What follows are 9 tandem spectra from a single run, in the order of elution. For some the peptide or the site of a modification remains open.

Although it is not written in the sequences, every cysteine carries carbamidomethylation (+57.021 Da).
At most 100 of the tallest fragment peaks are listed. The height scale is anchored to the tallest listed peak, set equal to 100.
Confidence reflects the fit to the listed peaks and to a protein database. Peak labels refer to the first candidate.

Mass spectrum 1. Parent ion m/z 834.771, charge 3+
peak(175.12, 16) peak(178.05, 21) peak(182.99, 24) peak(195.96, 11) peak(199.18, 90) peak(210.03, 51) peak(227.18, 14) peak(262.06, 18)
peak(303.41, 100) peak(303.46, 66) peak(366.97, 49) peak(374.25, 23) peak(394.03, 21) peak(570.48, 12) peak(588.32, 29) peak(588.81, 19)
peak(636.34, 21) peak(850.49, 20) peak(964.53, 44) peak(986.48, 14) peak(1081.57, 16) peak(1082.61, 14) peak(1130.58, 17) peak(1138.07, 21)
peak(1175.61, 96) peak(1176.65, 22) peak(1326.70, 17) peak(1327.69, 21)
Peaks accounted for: 175.12 [y1 +R] | 374.25 [y3 +AK] | 636.34 [y5 +FD] | 850.49 [y7 +TI] | 964.53 [y8 +N] | 1175.61 [y10 +PN] | 588.32 [y10++] | 1138.07 [y21++] | 227.18 [b2 +LI] | 1326.70 [b13] | 199.18 [a2] | 1327.69 [b13 13C]
Leading candidate: LIGDAAKNQVAMNPNNTIFDAKR as its M+1 isotope 0.85
Theoretical neutral mass: 2500.2856 Da
Share of listed intensity explained: 47%
Protein: Heat shock 70 kDa protein cognate 1 (Dvir\GJ11309, B4LC39)
Protein's organism: Drosophila virilis
Residues whose order the peaks leave open: G3-N13, P14-N15, T17-I18, F19-D20, A21-K22

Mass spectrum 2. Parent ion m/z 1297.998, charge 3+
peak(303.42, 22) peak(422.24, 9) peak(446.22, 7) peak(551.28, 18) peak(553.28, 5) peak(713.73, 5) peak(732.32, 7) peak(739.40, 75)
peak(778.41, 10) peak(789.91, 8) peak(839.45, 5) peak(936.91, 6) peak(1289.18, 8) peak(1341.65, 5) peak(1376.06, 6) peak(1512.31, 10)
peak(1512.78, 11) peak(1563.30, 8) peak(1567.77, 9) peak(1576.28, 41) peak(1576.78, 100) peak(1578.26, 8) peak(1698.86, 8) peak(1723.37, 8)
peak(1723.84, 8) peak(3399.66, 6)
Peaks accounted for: 446.22 [y4] | 739.40 [y7 +PPV] | 1698.86 [y15] | 778.41 [b7] | 789.91 [b16++] | 839.45 [b17++ +V] | 1576.28 [b31++] | 1567.77 [y14-H2O] | 422.24 [internal PPVQ] | 551.28 [internal PPVQE] | 1576.78 [b31++ 13C]
Leading candidate: LLELHGDGGGKTTEAVVSAEGAVIDRPEGYEPPVQEAV as its M+2 isotope 0.60

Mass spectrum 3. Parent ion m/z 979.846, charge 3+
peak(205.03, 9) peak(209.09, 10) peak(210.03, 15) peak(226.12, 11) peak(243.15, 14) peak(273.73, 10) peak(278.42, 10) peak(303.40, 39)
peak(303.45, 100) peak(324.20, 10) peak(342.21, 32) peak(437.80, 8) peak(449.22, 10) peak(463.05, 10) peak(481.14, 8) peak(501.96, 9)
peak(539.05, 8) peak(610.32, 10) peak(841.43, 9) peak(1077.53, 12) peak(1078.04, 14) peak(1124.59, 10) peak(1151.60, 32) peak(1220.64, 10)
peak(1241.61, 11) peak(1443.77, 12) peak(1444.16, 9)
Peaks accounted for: 449.22 [y5] | 1151.60 [y11] | 1077.53 [y19++] | 243.15 [b2 +NK] | 342.21 [b3 +V] | 226.12 [b2-NH3] | 324.20 [b3-H2O]
Leading candidate: NKVIVVEPADKHYYQPMFTLIGGGMK as its M+2 isotope 0.60

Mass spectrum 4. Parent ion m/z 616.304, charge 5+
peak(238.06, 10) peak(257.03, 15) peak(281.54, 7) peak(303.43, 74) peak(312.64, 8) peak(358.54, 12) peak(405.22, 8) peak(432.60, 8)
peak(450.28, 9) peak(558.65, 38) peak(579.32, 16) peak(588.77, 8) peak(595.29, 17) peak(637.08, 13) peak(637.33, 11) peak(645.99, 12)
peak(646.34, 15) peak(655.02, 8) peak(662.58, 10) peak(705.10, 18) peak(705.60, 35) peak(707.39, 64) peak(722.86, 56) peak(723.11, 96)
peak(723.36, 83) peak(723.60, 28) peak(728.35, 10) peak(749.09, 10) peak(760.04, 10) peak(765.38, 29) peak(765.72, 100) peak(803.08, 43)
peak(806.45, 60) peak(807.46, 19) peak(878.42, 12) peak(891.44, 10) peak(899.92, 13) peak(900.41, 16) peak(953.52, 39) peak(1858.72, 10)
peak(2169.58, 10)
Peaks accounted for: 450.28 [y3 +FKR] | 579.32 [y4 +E] | 707.39 [y5 +Q] | 806.45 [y6 +V] | 953.52 [y7 +F] | 558.65 [y13+++] | 765.38 [y19+++] | 803.08 [y20+++ +L] | 637.33 [y10-NH3++]
Leading candidate: STAGDTHLGGEDFDNRLVTHFVQEFKR as its M+1 isotope 0.85
Theoretical neutral mass: 3075.4799 Da
Share of listed intensity explained: 29%
Protein: Heat shock 70 kDa protein cognate 4 (Dvir\GJ23202, B4LZZ9)
Protein's organism: Drosophila virilis
Residues whose order the peaks leave open: S1-H7, G9-D14, N15-H20, F25-R27

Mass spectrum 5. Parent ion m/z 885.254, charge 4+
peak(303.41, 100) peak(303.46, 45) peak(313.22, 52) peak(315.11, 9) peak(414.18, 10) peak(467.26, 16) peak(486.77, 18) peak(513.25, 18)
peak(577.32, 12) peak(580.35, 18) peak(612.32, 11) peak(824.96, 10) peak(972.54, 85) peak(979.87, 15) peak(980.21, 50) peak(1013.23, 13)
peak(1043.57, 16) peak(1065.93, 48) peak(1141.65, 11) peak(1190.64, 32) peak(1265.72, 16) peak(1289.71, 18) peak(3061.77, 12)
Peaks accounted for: 577.32 [y5] | 972.54 [y9] | 486.77 [y9++] | 1043.57 [y10 +A] | 1190.64 [y11 +F] | 1289.71 [y12 +V] | 979.87 [y28+++] | 1141.65 [y22-H2O++] | 580.35 [b7-H2O] | 414.18 [internal PGCV] | 513.25 [internal PGCVV]
Leading candidate: IGGIGTVPVGRVETGVLKPGCVVVFAPANITTEVK as its M+3 isotope 0.60

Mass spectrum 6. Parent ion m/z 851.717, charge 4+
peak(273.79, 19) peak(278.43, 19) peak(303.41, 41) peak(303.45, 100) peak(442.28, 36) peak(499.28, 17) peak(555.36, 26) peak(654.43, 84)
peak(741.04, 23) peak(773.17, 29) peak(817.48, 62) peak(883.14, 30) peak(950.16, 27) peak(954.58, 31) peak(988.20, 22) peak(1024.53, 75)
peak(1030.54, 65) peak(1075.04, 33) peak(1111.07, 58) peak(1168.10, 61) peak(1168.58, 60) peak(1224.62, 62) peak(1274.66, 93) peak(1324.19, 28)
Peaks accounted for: 442.28 [y4] | 555.36 [y5 +L] | 654.43 [y6 +V] | 817.48 [y7 +Y] | 1024.53 [y16++] | 1075.04 [y17++ +T] | 1168.10 [y19++ +DA] | 1224.62 [y20++ +I] | 954.58 [b9]
Leading candidate: TLVKNSIVVIDATPFRQWYESHYVLPLGR as its M+2 isotope 0.85
Theoretical neutral mass: 3400.8296 Da
Share of listed intensity explained: 43%
Protein: 40S ribosomal protein S8 (Dvir\GJ10625, B4M5R4)
Protein's organism: Drosophila virilis
Residues whose order the peaks leave open: T1-V9, D11-A12, P14-H22, P26-R29

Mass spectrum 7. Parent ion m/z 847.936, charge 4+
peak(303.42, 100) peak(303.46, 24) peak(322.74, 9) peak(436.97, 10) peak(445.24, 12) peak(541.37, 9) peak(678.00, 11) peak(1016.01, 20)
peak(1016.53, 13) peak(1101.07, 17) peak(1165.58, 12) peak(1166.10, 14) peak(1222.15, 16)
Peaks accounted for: 445.24 [y5] | 1016.53 [y10] | 1016.01 [y20++] | 1101.07 [y22++ +GL] | 1165.58 [y23++ +E] | 1222.15 [y24++ +I]
Leading candidate: VINDNFEIIEGLMTTVHATTATQKTVDGPSGK as its M+1 isotope 0.55

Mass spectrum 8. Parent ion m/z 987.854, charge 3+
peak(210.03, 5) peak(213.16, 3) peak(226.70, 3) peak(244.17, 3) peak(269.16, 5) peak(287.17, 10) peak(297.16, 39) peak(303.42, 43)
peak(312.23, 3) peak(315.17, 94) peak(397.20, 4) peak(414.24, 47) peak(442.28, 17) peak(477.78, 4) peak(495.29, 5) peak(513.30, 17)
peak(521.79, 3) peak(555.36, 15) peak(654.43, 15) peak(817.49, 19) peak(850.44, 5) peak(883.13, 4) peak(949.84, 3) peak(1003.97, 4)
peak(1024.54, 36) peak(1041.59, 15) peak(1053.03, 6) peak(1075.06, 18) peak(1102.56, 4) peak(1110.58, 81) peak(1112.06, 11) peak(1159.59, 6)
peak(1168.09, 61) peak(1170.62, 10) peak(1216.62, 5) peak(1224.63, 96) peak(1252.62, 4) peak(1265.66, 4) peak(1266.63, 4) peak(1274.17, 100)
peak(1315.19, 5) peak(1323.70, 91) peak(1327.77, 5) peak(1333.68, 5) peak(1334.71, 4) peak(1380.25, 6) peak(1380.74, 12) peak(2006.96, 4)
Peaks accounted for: 442.28 [y4] | 555.36 [y5 +L] | 654.43 [y6 +V] | 817.49 [y7 +Y] | 477.78 [y8++ +H] | 1041.59 [y9 +S] | 1170.62 [y10 +E] | 1333.68 [y11 +Y] | 1024.54 [y16++] | 1075.06 [y17++ +T] | 1110.58 [y18++ +A] | 1168.09 [y19++ +D] | 1224.63 [y20++ +I] | 1274.17 [y21++ +V] | 1323.70 [y22++ +V] | 1380.25 [y23++ +I] | 315.17 [b3 +NSI] | 414.24 [b4 +V] | 513.30 [b5 +V] | 2006.96 [b17] | 1159.59 [y19-NH3++] | 1265.66 [y21-NH3++] | 1315.19 [y22-NH3++] | 297.16 [b3-H2O] | 397.20 [b4-NH3] | 495.29 [b5-H2O] | 287.17 [a3] | 213.16 [internal IV] | 312.23 [internal IVV]
Leading candidate: NSIVVIDATPFRQWYESHYVLPLGR as its M+1 isotope 0.99
Theoretical neutral mass: 2959.5345 Da
Share of listed intensity explained: 86%
Protein: 40S ribosomal protein S8 (Dvir\GJ10625, B4M5R4)
Protein's organism: Drosophila virilis
Residues whose order the peaks leave open: N1-S2, P10-W14, P22-R25

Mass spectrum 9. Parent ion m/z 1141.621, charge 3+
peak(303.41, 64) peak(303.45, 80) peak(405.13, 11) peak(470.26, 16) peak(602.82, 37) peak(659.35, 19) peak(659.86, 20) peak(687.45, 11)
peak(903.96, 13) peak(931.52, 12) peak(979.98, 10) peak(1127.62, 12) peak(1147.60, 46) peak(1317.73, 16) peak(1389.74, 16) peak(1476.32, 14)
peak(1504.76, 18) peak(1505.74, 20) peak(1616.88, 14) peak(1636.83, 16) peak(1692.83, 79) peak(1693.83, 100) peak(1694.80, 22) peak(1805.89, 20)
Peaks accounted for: 687.45 [y6] | 931.52 [y8 +ED] | 1147.60 [y10 +SE] | 1389.74 [y12 +EL] | 1504.76 [y13 +D] | 1692.83 [y15 +GM] | 1805.89 [y16 +L] | 470.26 [b4] | 602.82 [b10++] | 659.35 [b11++ +I] | 659.86 [b11++ 13C] | 1693.83 [y15 13C]
Leading candidate: ILQDYKSLQDIIAILGMDELSEEDKLTVAR as its M+3 isotope 0.90
Theoretical neutral mass: 3418.7905 Da
Share of listed intensity explained: 57%
Residues whose order the peaks leave open: I1-D4, Y5-D10, I12-I14, G16-M17, E19-L20, S21-E22, E23-D24, K25-R30

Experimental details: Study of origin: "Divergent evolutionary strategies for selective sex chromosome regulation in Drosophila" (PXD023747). Derived from Drosophila virilis. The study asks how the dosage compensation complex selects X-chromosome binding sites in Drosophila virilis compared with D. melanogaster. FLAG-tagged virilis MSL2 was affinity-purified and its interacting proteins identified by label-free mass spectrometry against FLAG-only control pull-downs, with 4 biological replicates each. Conditions of this sample: treatment: FLAG pull-down of MSL2vir-FLAG; extract: anti-FLAG affinity purification, on-bead tryptic digest. Digestion of the proteins employed trypsin. MS/MS on Q Exactive HF, fragmentation by HCD.